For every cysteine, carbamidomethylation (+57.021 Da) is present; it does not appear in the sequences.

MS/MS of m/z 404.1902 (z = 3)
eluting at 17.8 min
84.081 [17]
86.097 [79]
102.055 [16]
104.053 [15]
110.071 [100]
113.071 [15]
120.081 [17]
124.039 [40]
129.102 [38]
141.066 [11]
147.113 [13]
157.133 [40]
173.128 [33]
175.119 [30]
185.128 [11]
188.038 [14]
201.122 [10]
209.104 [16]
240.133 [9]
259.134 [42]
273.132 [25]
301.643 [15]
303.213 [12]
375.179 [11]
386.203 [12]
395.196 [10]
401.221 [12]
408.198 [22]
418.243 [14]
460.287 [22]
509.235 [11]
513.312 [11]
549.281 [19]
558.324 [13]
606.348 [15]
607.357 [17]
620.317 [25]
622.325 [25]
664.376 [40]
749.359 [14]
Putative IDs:
1. GM[Oxidation]GSIEAMDRK (prob. 99%)
Molecular formula: C47H83N15O18S2
Calculated mass: 1209.5482 Da
Error: +0.5 ppm
Share of listed intensity explained: 31%
Protein match: Inosine-5'-monophosphate dehydrogenase (A0A7M7T9R4)
Residues the ladder does not order: G1-I5
Assigned peaks:
84.081 [17] <imm K-NH3>
86.097 [79] <imm L/I>
102.055 [16] <imm E>
104.053 [15] <imm M>
110.071 [100] <unassigned>
113.071 [15] <unassigned>
120.081 [17] <unassigned>
124.039 [40] <unassigned>
129.102 [38] <y1-H2O>
141.066 [11] <b2-CH4SO>
147.113 [13] <y1>
157.133 [40] <unassigned>
173.128 [33] <unassigned>
175.119 [30] <unassigned>
185.128 [11] <unassigned>
188.038 [14] <unassigned>
201.122 [10] <unassigned>
209.104 [16] <unassigned>
240.133 [9] <unassigned>
259.134 [42] <unassigned>
273.132 [25] <unassigned>
301.643 [15] <unassigned>
303.213 [12] <y2>
375.179 [11] <y6 2+>
386.203 [12] <unassigned>
395.196 [10] <unassigned>
401.221 [12] <unassigned>
408.198 [22] <unassigned>
418.243 [14] <y3>
460.287 [22] <unassigned>
509.235 [11] <unassigned>
513.312 [11] <unassigned>
549.281 [19] <y4>
558.324 [13] <unassigned>
606.348 [15] <unassigned>
607.357 [17] <unassigned>
620.317 [25] <y5>
622.325 [25] <unassigned>
664.376 [40] <unassigned>
749.359 [14] <y6>
Probably co-isolated: HAQAHGFSVVR, 3+, precursor 403.55. Ions: 175.119 = y1 | 209.104 = b2 | 408.198 = b4 | 460.287 = y4 | 607.357 = y5 | 664.376 = y6

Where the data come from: Source species: Nasonia vitripennis. Cleaved with trypsin. Mass spectrometer used: Q Exactive HF.